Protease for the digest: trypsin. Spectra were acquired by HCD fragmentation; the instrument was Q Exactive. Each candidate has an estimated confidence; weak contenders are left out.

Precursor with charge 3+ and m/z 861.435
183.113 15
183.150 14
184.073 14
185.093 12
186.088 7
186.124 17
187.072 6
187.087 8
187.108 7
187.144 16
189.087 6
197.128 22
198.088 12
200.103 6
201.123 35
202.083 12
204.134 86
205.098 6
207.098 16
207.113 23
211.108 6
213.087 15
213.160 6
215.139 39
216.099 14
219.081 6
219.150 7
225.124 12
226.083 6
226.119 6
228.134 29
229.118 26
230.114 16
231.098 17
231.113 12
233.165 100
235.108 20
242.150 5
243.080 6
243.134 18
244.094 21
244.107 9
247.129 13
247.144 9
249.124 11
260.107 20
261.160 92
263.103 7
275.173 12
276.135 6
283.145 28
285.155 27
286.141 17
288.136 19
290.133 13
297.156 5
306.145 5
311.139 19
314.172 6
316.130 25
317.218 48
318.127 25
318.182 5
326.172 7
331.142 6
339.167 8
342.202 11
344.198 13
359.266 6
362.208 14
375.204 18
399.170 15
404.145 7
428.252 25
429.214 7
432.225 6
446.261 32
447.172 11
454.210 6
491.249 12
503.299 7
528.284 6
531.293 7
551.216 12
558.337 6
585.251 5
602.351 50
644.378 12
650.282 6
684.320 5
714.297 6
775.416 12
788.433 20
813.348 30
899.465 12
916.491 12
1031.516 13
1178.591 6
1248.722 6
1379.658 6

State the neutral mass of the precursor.
2581.283 Da, obtained as 3 × (m/z − 1.00728).

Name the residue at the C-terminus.
Lysine, symbol K.

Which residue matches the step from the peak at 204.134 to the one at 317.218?
gap=113.084; residue=leucine or isoleucine (L/I); residue mass=113.084

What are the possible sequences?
{"IFVQGVMWEINSFDQWGVELGK": "99%"}

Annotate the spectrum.
y2	204.134
y3	317.218
y4	446.261
y6	602.351
y7	788.433
y8	916.491
y9	1031.516
y10	1178.591
y12	1379.658
b2	261.160
b6	644.378
b7	775.416
y2-H2O	186.124
y2-NH3	187.108
y4-H2O	428.252
y8-NH3	899.465
b5-NH3	528.284
a2	233.165
internal-VQG	285.155
internal-GVE	286.141
internal-GVM	288.136
internal-VEL	342.202
internal-FVQ	375.204
internal-WEI	429.214
internal-FVQG	432.225
internal-MWE	447.172

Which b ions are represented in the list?
b2, b6 and b7.

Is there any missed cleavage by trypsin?
Missed cleavages: none.

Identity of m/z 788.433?
That peak, m/z 788.433, is y7: the last 7 residues (WGVELGK), charge 1+.

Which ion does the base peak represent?
At m/z 233.165: a2, corresponding to the first 2 residues (IF), charge 1+, minus CO.